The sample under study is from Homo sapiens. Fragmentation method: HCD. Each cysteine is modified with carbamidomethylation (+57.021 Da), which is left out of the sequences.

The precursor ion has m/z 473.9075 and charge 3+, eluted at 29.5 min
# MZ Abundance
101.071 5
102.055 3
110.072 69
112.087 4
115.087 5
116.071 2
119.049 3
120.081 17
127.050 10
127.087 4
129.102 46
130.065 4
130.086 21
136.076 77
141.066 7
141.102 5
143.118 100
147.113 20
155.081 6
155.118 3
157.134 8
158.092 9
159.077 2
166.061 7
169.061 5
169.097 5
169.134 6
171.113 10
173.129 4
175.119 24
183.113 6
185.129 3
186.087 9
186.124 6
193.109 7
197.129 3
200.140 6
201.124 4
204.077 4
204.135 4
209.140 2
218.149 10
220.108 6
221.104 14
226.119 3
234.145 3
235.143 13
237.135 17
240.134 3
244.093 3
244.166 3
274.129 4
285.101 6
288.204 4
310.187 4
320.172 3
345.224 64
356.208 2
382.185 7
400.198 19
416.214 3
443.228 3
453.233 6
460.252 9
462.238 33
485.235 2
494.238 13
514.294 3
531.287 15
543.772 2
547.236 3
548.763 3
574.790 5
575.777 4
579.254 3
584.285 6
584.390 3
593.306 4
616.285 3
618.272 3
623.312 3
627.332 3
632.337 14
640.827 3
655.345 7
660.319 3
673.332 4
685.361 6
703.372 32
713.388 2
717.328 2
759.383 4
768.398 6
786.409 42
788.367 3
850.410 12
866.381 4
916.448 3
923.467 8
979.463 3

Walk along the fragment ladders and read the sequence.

Precursor at m/z 473.9075 and 3+, hence neutral mass 1418.701 Da.

The y-ion series, read from the C-terminus, with a start of 19.018 (water plus a proton):
y1 175.119: +156.101 = R
y2 288.204: +113.085 = L/I
y3 345.224: +57.020 = G
y4 460.252: +115.028 = D
y5 531.287: +71.035 = A
y6 632.337: +101.050 = T
y7 703.372: +71.035 = A
y8 850.410: +147.038 = M(+15.99)
From the end of the y ladder to the whole peptide (MH+): 569.30 = a gap that this step does not resolve

These steps get as far as <gap 569.30>M(ox)ATADGLR, leaving the gaps open. Any L could be I.

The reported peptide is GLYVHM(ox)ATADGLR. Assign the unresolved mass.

569.30 Da is GLYVH, whose residues add up to 569.296.
Total: 1418.698 Da calculated, 1418.701 Da from the precursor.

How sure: confident
Annotation: y1 (175.119); y2 (288.204); y3 (345.224); y4 (460.252); y5 (531.287); y6 (632.337); y7 (703.372); y8 (850.410); y9++ (494.238); y10++ (543.772); b2 (171.113); y1-NH3 (158.092); y4-NH3 (443.228); y7-H2O (685.361); y8-CH4SO (786.409); y9-CH4SO (923.467); y9-CH4SO++ (462.238); y9-H2O++ (485.235); y12-NH3++ (673.332); a2 (143.118); int VH-CO (209.140); int VH (237.135); int ADG (244.093); int HM(ox) (285.101); int YVH (400.198); int YVHM(ox) (547.236); immonium H (110.072); immonium R-NH3 (112.087); immonium Y (136.076)